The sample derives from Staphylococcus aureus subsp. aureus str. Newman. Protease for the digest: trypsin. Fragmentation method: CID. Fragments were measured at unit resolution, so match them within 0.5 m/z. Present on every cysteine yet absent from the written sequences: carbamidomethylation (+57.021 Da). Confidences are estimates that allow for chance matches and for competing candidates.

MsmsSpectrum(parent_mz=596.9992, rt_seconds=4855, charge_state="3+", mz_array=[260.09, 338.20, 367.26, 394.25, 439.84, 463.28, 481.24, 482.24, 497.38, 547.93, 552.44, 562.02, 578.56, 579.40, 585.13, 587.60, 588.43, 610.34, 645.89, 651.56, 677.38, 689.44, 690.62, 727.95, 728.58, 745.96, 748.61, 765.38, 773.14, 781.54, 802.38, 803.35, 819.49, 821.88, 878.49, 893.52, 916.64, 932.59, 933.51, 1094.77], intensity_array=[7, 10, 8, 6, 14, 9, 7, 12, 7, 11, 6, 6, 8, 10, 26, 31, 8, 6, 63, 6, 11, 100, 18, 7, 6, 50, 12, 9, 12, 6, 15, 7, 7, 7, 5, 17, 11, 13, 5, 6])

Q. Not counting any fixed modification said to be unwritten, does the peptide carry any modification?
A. No, there is none to report.

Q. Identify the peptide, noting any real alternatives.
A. QGIISPVTDLNVNYKK
Match probability: 99%

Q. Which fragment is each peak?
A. 394.25 = b4-H2O, 439.84 = y7^2, 481.24 = b5-H2O, 482.24 = b5-NH3, 497.38 = y8^2, 547.93 = y9^2, 552.44 = y4, 579.40 = b6-NH3, 610.34 = b12-H2O^2, 645.89 = y11^2, 651.56 = y5, 677.38 = b7-H2O, 689.44 = y12^2, 745.96 = y13^2, 765.38 = y6, 802.38 = y14^2, 878.49 = y7, 893.52 = b9-H2O, 1094.77 = y9

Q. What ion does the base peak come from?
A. That peak, m/z 689.44, is y12^2: the last 12 residues (SPVTDLNVNYKK), charge 2+.

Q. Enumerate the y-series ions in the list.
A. y4, y5, y6, y7, y8, y9, y11, y12, y13 and y14.